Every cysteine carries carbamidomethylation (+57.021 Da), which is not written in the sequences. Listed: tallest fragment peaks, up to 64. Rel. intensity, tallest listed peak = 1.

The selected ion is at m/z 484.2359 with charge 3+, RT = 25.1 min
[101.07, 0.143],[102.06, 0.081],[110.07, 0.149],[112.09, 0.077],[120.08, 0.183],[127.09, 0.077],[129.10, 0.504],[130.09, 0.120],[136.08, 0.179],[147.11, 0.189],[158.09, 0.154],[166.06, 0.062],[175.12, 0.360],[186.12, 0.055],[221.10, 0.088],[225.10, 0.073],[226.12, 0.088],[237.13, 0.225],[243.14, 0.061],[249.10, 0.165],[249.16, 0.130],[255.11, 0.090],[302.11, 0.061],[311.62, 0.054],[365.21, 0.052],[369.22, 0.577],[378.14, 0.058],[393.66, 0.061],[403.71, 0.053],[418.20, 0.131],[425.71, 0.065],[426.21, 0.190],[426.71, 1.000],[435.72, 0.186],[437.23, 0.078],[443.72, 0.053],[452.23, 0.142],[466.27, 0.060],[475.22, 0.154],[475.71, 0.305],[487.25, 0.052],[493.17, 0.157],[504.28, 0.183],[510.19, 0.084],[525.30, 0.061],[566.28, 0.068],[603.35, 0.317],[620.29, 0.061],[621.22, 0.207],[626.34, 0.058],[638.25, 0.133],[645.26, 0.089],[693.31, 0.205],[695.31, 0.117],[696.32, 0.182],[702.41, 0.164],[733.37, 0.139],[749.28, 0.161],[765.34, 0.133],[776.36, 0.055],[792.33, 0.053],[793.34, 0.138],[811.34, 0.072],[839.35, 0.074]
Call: [-17.0265]-QHEDQQVVNKDK (0.99)
Theoretical neutral mass: 1449.6848 Da
Precursor error: +0.7 ppm
Cleavages seen: 8 of 11
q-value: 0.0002
Source protein: Erbin (Erbin, Q80TH2)
Residues: 520-531
Species: Mus musculus
Observed mass: 1449.686 Da
Peaks accounted for:
imm. Q 101.07
imm. E 102.06
imm. H 110.07
y1-H2O 129.10
y1-NH3 130.09
y1 147.11
a2 221.10
b2 249.10
b5-H2O²⁺ 302.11
b3 378.14
y4-NH3 487.25
b4 493.17
y4 504.28
internal-HEDQ 510.19
y5 603.35
b5 621.22
y6 702.41
b6 749.28

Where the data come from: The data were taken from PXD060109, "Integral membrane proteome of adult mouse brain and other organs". The material is from Mus musculus. Protease: trypsin.